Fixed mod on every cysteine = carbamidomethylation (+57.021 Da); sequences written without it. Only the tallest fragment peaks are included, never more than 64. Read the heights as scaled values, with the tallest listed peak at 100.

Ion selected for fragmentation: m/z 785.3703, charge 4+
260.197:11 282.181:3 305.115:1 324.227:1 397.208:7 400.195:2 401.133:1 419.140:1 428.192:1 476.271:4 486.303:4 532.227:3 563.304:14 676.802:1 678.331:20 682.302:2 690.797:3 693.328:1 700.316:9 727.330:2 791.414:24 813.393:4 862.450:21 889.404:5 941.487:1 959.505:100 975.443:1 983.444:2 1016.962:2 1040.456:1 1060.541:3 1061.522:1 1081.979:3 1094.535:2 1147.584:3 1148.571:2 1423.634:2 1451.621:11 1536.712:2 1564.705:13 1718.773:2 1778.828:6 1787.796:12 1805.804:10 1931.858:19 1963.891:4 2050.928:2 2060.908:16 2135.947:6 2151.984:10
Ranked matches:
1) LSNSQVAQWAQEAIPGSWSTPAIDSSELK + a calcium ion in place of two protons (+37.947 Da) (site open) | 40%
Ion assignments:
y2 260.197
y4 476.271
y5 563.304
y6 678.331
y7 791.414
y8 862.450
y9 959.505
y10 1060.541
y11 1147.584
b13 1451.621
b14 1564.705
b16 1718.773
b17 1805.804
y9-H2O 941.487
b17-H2O 1787.796
b19-H2O 2060.908
a13 1423.634
a14 1536.712
int(AIP) 282.181
int(PAID) 397.208
int(DSSE) 419.140
int(PGSW) 428.192

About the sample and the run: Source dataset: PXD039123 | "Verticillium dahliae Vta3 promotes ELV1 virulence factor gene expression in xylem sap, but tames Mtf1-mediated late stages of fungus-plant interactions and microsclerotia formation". The sample was prepared from Verticillium dahliae JR2. Sample conditions: strain: JR2; material: mycelium; medium: potato dextrose medium; time: 5 days growth; extract: GFP-Trap pull-down eluate. Cleaved with trypsin. The measurements were made on Q Exactive HF. These are deconvoluted peaks, so an ion of higher charge, the precursor included, can appear at its 1+ m/z.